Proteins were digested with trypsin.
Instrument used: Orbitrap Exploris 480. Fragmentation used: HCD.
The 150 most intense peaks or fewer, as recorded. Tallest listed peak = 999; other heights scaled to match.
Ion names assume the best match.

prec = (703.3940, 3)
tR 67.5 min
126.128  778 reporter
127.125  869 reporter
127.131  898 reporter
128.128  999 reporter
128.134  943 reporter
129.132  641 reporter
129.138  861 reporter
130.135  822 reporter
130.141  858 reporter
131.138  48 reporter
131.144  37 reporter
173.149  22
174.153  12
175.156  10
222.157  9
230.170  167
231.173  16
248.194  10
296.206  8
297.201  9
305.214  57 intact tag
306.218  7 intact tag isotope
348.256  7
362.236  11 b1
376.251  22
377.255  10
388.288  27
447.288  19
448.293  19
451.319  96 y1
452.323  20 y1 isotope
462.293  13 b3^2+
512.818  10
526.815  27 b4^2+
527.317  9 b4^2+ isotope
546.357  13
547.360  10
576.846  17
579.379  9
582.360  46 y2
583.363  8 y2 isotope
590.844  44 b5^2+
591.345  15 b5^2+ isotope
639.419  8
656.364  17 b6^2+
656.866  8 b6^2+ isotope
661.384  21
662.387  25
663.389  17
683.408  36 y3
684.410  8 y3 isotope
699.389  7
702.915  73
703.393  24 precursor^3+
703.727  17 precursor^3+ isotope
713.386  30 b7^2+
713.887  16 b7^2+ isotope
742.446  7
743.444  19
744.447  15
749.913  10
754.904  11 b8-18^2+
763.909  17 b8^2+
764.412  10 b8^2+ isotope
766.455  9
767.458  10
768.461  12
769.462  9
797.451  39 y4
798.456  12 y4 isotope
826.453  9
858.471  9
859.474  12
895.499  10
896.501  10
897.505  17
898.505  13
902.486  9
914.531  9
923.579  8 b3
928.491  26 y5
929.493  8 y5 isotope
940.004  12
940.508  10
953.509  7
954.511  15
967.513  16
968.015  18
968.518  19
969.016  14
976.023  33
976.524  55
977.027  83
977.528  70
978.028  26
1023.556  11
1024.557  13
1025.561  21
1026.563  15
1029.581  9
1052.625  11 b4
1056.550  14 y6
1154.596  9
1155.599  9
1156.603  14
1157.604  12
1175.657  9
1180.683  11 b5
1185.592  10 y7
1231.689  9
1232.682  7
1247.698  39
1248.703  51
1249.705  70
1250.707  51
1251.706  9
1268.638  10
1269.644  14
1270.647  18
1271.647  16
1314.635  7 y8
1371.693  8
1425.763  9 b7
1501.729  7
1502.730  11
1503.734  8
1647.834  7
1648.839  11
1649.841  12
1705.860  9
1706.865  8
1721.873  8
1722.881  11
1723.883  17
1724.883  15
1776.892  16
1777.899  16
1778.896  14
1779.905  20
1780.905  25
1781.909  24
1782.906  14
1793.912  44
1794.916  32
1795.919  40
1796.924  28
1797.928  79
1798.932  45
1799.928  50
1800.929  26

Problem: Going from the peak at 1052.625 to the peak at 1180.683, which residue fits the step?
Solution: The spacing comes out at 128.058. That corresponds to glutamine (Q), residue mass 128.059.

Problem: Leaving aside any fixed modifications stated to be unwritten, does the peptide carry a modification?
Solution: Yes, this peptide carries a TMTpro tag on the N-terminus, a TMTpro tag on K2 and a TMTpro tag on K10.

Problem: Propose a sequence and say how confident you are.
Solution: [TMTpro]-GK[TMTpro]EEQMNTMK[TMTpro]
Match probability: 0.99
Runners-up: none

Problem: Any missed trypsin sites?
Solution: 1, after K2.

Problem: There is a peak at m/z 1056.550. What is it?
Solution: Assignment for m/z 1056.550: y6, i.e. the last 6 residues (QMNTMK), charge 1+.

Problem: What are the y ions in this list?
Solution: y1, y2, y3, y4, y5, y6, y7 and y8.

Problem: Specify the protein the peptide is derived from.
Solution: Kinectin (KTN1, Q86UP2), residues 871 to 880.